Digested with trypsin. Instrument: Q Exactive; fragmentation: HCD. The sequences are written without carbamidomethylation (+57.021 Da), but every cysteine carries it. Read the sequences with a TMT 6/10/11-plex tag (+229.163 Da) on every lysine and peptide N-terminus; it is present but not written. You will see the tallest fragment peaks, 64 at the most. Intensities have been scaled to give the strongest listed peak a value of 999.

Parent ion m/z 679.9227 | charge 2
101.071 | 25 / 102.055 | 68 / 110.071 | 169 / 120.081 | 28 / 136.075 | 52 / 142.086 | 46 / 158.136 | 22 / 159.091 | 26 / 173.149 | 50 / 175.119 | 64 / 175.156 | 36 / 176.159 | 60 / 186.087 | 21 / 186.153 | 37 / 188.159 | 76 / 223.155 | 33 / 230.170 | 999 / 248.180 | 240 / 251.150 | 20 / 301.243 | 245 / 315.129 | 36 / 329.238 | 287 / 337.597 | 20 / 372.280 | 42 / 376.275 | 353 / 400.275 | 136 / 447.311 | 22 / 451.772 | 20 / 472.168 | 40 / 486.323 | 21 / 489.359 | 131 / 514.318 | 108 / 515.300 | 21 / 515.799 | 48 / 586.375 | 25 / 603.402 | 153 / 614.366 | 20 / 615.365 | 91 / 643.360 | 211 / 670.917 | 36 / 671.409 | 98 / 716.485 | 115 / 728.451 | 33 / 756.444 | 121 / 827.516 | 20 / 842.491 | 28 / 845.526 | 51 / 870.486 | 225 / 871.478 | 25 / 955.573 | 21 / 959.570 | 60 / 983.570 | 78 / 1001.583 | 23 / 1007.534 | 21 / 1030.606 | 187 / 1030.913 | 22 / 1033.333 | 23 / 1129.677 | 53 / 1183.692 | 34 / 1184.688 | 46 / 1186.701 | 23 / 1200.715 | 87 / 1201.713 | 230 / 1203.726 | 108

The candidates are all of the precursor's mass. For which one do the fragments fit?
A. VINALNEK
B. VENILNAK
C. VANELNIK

(C)
Number of matched b and y ions: 5 for A, 6 for B and 14 for C.

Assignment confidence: 0.99
Annotated peaks: immonium E (102.055); AN internal (186.087); tag ion (230.170); a1 (301.243); ANE internal (315.129); b1 (329.238); a2 (372.280); y1 (376.275); b2 (400.275); a3 (486.323); y2 (489.359); b3 (514.318); y3-NH3 (586.375); y3 (603.402); a4 (615.365); b4 (643.360); precursor-H2O^2 (670.917); precursor-NH3^2 (671.409); y4 (716.485); a5 (728.451); b5 (756.444); y5-H2O (827.516); a6 (842.491); y5 (845.526); b6 (870.486); a7 (955.573); y6 (959.570); b7 (983.570); y7 (1030.606)